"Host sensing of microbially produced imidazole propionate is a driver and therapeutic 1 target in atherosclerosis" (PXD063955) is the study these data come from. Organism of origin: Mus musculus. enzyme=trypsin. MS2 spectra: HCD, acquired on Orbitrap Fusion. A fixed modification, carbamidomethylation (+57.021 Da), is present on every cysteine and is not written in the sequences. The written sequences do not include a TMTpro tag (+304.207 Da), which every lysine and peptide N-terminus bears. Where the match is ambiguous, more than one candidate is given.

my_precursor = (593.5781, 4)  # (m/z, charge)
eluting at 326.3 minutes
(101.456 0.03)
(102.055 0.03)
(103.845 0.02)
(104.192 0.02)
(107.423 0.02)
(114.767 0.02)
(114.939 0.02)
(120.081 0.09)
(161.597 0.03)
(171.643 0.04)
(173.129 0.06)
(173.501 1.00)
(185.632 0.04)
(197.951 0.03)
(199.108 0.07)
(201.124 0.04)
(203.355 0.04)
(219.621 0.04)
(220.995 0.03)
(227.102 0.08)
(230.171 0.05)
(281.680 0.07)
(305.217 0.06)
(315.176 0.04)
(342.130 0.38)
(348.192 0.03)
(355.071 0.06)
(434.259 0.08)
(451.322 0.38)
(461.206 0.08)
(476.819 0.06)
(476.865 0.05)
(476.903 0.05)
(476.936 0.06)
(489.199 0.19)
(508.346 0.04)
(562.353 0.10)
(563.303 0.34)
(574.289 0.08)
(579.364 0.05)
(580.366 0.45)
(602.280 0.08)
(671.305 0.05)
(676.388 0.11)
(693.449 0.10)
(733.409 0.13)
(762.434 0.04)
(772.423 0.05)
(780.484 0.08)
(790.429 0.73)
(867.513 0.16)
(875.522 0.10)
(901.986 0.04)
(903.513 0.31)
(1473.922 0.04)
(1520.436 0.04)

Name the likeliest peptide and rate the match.
EELGGLPEDFLSSLEK
Estimated probability: 0.99

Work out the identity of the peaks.
102.055 -> imm(E) | 120.081 -> imm(F) | 173.129 -> int(LS-CO) | 199.108 -> int(PE-CO) | 201.124 -> int(LS) | 227.102 -> int(PE) | 281.680 -> y(2)-H2O²⁺ | 305.217 -> whole tag | 342.130 -> int(PED) | 348.192 -> int(FLS) | 434.259 -> b(1) | 451.322 -> y(1) | 489.199 -> int(PEDF) | 562.353 -> y(2)-H2O | 563.303 -> b(2) | 580.366 -> y(2) | 602.280 -> int(PEDFL) | 676.388 -> b(3) | 693.449 -> y(3) | 733.409 -> b(4) | 762.434 -> a(5) | 772.423 -> b(5)-H2O | 780.484 -> y(4) | 790.429 -> b(5) | 867.513 -> y(5) | 875.522 -> a(6) | 903.513 -> b(6)

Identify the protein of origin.
Thimet oligopeptidase (Thop1, Q8C1A5), residues 194 to 209.

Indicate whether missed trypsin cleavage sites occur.
It has none.

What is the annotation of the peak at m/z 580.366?
The peak at m/z 580.366 is y(2): the last 2 residues (EK), charge 1+.